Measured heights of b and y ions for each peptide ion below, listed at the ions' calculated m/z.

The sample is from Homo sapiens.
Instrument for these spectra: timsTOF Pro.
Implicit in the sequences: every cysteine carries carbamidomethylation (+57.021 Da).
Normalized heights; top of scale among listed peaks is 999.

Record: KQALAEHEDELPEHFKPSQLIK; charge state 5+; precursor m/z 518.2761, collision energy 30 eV
328.20	635	b3
373.28	450	y3
441.28	378	b4
511.75	778	b9++
549.33	956	y9++
576.27	585	b10++
588.37	407	y5
632.81	928	b11++
662.37	535	y11++
681.34	999	b12++
685.42	400	y6
778.42	392	b7
813.52	642	y7
960.59	171	y8
1151.53	64	b10

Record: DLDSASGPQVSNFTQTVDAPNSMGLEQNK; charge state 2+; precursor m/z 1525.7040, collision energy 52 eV
688.36	999	y6
871.38	285	b9
1117.53	371	y10
1188.57	647	y11
1303.59	419	y12
1402.66	190	y13

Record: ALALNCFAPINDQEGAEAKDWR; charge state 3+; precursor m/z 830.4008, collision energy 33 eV
256.17	300	b3
361.20	999	y2
369.25	153	b4
483.29	617	b5
604.32	341	y4
643.32	476	b6
652.80	488	y11++
675.36	329	y5
709.82	699	y12++
790.39	129	b7
804.40	417	y6
814.89	617	y14++
850.41	829	y15++
861.43	552	b8
923.94	370	y16++
932.46	435	y8
1003.95	341	y17++
1060.98	370	y18++
1061.50	582	y9
1065.00	552	b20++
1117.52	223	y19++
1153.04	364	y20++
1189.56	247	y10

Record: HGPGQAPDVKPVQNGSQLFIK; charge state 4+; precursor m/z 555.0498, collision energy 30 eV
195.09	227	b2
239.11	103	b5++
260.20	85	y2
274.63	130	b6++
349.16	242	b4
407.27	227	y3
477.22	999	b5
517.79	131	y9++
520.35	46	y4
542.78	200	b11++
548.26	430	b6
567.32	81	y10++
592.31	111	b12++
615.85	146	y11++
648.41	104	y5
656.34	146	b13++
729.43	130	y13++
735.44	158	y6
741.88	115	b15++
760.34	130	b8
786.94	115	y14++
792.46	67	y7
835.47	127	y15++
859.41	62	b9
870.99	168	y16++
906.50	117	y8
987.50	60	b10
1034.56	107	y9
1084.55	50	b11
1133.63	83	y10
1183.62	85	b12
1230.68	78	y11
1358.78	62	y12

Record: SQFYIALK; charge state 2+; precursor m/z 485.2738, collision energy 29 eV
260.20	579	y2
331.23	506	y3
363.17	326	b3
444.32	999	y4
607.38	400	y5
639.31	286	b5
754.45	273	y6

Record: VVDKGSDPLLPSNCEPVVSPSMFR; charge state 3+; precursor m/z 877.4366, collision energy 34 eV
314.17	157	b3
319.16	278	y5++
399.70	299	b8++
442.27	208	b4
453.23	112	y3
510.27	773	y9++
512.79	353	b10++
540.26	266	y4
637.31	247	y5
701.35	480	b7
724.34	187	y6
741.87	392	b14++
798.40	305	b8
803.87	999	y14++
806.39	287	b15++
823.41	356	y7
854.91	154	b16++
860.41	420	y15++
904.45	208	b17++
911.48	323	b9
922.48	148	y8
953.98	217	b18++
965.48	338	y17++
997.50	223	b19++
1019.53	169	y9
1024.57	438	b10
1148.58	205	y10
1208.65	169	b12
1308.61	115	y11
1322.70	157	b13
1611.77	241	b15

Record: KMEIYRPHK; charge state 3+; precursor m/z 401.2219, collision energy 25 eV
284.17	59	y2
381.22	451	y3
389.19	349	b3
407.24	677	y6++
471.76	999	y7++
502.27	48	b4
528.28	349	b8++
537.28	370	y8++
537.33	285	y4
665.33	220	b5
700.39	403	y5
813.47	301	y6
942.52	333	y7

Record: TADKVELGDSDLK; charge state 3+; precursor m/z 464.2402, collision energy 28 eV
260.20	715	y2
288.12	519	b3
416.21	443	b4
462.26	715	y4
465.23	379	b9++
515.28	310	b5
577.28	310	y5
609.81	702	y11++
634.30	765	y6
644.33	999	b6
645.33	752	y12++
747.39	354	y7
876.43	373	y8
929.46	228	b9
975.50	297	y9

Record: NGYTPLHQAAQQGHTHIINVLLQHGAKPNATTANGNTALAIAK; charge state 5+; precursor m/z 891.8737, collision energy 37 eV
335.14	540	b3
436.18	554	b4
515.36	466	y5
586.39	459	y6
646.32	823	b6
687.44	614	y7
783.38	479	b7
801.48	904	y8
858.50	209	y9
871.41	783	b16++
892.49	999	y19++
911.44	520	b8
961.02	135	y20++
972.55	263	y10
984.50	648	b18++
1043.58	884	y11
1081.59	675	y22++
1245.68	270	y13

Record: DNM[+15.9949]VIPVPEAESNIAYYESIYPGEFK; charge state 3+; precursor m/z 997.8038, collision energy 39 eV
230.08	487	b2
294.18	335	y2
377.11	463	b3
476.18	472	b4
480.25	271	y4
577.30	699	y5
589.27	290	b5
616.80	586	y10++
740.36	266	y6
785.39	999	b7
940.48	231	y8
1069.52	280	y9
1104.01	517	y19++
1202.07	472	y21++
1232.58	49	y10